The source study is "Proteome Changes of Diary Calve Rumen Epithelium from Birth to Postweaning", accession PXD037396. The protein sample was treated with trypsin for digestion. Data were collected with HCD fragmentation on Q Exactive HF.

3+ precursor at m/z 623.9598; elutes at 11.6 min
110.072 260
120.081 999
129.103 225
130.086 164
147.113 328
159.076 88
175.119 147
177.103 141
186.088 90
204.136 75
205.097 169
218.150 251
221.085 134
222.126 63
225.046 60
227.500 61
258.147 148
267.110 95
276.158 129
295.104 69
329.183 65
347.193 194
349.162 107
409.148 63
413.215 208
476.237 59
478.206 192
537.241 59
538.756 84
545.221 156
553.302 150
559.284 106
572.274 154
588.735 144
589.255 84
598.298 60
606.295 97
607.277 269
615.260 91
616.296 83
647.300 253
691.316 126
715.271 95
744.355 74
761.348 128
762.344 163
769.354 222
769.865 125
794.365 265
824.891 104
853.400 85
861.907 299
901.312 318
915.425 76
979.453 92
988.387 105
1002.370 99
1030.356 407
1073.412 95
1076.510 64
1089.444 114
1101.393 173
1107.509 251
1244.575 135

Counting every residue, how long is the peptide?
Residue count: 18.

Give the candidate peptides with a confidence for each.
  FGQGVHHGAGQFGNEAEK (99%)

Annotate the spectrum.
  147.113 y1 +K
  276.158 y2 +E
  347.193 y3 +A
  476.237 y4 +E
  647.300 y6 +GN
  794.365 y7 +F
  979.453 y9 +GQ
  1107.509 y11 +GA
  1244.575 y12 +H
  691.316 y13^2 +H
  769.354 y15^2 +GV
  861.907 y17^2 +GQ
  205.097 b2 +FG
  1076.510 b11
  538.756 b11^2
  762.344 b15^2
  129.103 y1-H2O
  130.086 y1-NH3
  258.147 y2-H2O
  329.183 y3-H2O
  572.274 y5-H2O
  853.400 y17-NH3^2
  177.103 a2
  186.088 int GQ
  110.072 H immonium
  120.081 F immonium

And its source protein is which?
Suprabasin (SBSN, A6QQF6), residues 259 to 276.